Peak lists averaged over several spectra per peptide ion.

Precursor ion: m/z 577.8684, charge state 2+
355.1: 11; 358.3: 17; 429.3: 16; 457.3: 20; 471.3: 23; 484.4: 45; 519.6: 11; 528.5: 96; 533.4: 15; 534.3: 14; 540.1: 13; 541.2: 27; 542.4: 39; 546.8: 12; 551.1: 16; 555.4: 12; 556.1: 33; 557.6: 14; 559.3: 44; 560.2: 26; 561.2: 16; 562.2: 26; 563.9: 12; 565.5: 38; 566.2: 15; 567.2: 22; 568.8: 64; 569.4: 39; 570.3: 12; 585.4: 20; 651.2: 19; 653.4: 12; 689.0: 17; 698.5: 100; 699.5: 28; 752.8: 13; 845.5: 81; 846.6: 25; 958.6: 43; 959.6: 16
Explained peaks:
y4 484.4
y5 +T 585.4
y6 +L 698.5
y7 +F 845.5
y8 +L 958.6
y9²⁺ +P 528.5
b4 457.3
b6-H2O 653.4
a4 429.3
precursor-H2O²⁺ 568.8
y6 iso1 699.5
y7 iso1 846.6
y8 iso1 959.6
Peptide call: VPLFLTPIVR (very strong)
PTMs: none | Bonds covered: 6 of 9 | Source protein: Vacuolar membrane-associated protein iml1 (iml1, O74788) | Protein's organism: Schizosaccharomyces pombe

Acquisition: Material from Schizosaccharomyces pombe was analysed. Fragmentation method: CID. Fragment masses are of low resolution, good to about 0.5 m/z.